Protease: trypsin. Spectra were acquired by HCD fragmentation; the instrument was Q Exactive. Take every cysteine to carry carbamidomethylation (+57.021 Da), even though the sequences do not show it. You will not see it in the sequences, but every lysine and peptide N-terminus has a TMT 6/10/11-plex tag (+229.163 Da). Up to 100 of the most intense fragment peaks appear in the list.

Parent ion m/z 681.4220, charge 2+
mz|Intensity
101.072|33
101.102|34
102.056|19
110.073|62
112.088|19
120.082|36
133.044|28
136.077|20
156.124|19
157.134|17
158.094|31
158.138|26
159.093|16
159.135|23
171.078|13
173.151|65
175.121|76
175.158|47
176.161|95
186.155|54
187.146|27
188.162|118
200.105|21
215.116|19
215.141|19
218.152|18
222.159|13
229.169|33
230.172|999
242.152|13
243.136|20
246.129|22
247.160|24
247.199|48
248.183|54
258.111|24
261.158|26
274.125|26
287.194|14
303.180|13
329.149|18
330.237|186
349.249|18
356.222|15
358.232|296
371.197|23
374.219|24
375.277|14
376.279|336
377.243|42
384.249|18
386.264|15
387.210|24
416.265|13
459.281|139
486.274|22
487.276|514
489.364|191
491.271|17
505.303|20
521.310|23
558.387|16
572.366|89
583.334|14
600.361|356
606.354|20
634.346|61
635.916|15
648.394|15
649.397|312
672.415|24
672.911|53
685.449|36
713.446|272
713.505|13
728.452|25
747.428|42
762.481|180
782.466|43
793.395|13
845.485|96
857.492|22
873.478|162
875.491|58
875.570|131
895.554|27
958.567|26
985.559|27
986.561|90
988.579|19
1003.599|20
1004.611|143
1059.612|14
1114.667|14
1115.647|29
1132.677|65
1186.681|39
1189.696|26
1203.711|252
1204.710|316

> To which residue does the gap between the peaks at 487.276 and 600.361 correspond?
The step is 113.085; leucine or isoleucine (L/I) has residue mass 113.084 and matches it.

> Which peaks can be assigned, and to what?
| m/z | ion |
|---|---|
| 376.28 | y1 |
| 489.36 | y2 |
| 649.40 | y3 |
| 762.48 | y4 |
| 875.57 | y5 |
| 1004.61 | y6 |
| 358.23 | b1 |
| 487.28 | b2 |
| 600.36 | b3 |
| 713.45 | b4 |
| 873.48 | b5 |
| 986.56 | b6 |
| 583.33 | b3-NH3 |
| 330.24 | a1 |
| 459.28 | a2 |
| 572.37 | a3 |
| 685.45 | a4 |
| 845.49 | a5 |
| 958.57 | a6 |
| 672.42 | precursor-H2O++ |
| 672.91 | precursor-NH3++ |
| 215.14 | internal EL-CO |
| 243.14 | internal EL |
| 246.13 | internal LC-CO |
| 274.13 | internal LC |
| 356.22 | internal ELL |
| 387.21 | internal LLC |
| 101.07 | imm(Q) |
| 102.06 | imm(E) |
| 133.04 | imm(C(cam)) |
| 230.17 | whole tag |

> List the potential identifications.
QELLCLK - 99%
Further peaks fit a co-eluting peptide: FQELQLAAGR (2+, m/z 681.40): y1 175.12, y3 303.18, y4 374.22, b2 505.30, b3 634.35, y7 728.45, b4 747.43, y8 857.49, b5 875.49, b6 988.58, b7 1059.61